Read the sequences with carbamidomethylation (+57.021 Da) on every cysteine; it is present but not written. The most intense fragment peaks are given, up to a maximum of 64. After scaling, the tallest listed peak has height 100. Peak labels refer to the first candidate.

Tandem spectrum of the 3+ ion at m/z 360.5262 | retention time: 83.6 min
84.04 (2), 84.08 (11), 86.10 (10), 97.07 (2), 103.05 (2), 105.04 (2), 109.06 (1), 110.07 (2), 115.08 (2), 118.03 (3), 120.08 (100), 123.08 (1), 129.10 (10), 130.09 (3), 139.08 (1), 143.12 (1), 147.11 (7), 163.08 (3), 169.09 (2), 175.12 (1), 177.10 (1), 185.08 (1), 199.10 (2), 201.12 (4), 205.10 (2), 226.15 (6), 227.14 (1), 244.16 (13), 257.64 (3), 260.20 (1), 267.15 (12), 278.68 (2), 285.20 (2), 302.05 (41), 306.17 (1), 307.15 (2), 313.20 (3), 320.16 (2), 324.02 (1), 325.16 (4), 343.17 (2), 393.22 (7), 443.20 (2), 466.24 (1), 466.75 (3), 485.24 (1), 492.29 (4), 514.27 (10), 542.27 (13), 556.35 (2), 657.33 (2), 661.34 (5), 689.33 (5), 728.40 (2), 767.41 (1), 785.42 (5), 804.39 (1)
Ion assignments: K-NH3 immonium (84.08), F immonium (120.08), y(1)-H2O (129.10), y(1)-NH3 (130.09), y(1) (147.11), internal-FG-CO (177.10), internal-FG (205.10), y(2)-H2O (226.15), y(2)-NH3 (227.14), y(2) (244.16), a(2) (267.15), y(5) 2+ (278.68), internal-RGV (313.20), y(8) 2+ (393.22), y(9) 2+ (466.75), y(5) (556.35), y(7) (728.40), y(8)-H2O (767.41), y(8) (785.42)
Proposed peptides: {"FFGGDRGVPK": "high"}
Elemental formula: C50H74N14O13
Error: +0.7 ppm
Matched intensity: 56%
Bond coverage: 6 of 9
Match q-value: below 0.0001

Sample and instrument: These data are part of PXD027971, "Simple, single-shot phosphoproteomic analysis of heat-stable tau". Organisms in this study: Macaca mulatta and Rattus norvegicus. Sample details: material: dorsolateral prefrontal cortex; time: 28.6 years of age; age group: aged; extract: heat-stable fraction, total lysate (unenriched). Peptides were produced with trypsin as the protease. Spectra from Q Exactive.